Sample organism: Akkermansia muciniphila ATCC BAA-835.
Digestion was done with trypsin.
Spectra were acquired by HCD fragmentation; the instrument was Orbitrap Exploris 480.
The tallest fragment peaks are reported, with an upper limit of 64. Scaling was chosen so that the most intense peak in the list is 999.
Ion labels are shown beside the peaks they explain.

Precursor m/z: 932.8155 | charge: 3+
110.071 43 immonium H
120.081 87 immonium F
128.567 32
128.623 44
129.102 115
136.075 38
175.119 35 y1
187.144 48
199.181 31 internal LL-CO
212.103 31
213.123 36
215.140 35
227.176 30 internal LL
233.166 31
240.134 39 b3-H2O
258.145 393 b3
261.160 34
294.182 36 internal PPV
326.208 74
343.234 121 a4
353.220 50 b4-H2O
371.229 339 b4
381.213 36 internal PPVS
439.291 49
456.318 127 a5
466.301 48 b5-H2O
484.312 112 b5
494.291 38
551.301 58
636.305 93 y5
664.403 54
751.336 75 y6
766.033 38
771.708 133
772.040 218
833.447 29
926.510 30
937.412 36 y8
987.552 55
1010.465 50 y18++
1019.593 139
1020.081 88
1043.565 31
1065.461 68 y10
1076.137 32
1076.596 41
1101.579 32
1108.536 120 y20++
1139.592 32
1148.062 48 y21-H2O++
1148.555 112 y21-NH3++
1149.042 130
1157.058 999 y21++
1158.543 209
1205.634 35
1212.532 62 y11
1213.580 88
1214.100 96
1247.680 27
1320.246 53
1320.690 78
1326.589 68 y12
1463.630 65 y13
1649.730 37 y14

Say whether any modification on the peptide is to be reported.
No, there is none to report.

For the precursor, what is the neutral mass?
By the relation M = (m/z − 1.00728) × 3, M is 2795.425 Da.

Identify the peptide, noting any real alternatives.
SGLLLPPVSLGLWHNFGAADDFENAR 90%